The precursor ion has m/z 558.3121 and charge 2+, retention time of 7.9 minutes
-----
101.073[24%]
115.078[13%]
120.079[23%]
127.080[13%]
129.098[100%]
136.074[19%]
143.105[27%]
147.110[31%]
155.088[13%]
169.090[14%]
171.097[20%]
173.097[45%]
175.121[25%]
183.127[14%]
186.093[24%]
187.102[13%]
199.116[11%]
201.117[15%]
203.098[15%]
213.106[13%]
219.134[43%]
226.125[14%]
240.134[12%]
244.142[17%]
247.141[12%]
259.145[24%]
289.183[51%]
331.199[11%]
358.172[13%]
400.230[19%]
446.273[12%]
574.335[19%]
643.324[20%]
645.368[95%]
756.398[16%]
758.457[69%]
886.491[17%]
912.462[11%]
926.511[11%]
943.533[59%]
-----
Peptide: TAGQIAQTGLR
Chance of being right: 0.99
Mods: none
Precursor mass error: +0.2 ppm
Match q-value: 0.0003
Fragment annotation:
| m/z | ion |
|---|---|
| 101.073 | imm. Q |
| 175.121 | y1 |
| 358.172 | b4 |
| 446.273 | y4 |
| 574.335 | y5 |
| 645.368 | y6 |
| 758.457 | y7 |
| 926.511 | y9-17 |
| 943.533 | y9 |

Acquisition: Protease: trypsin.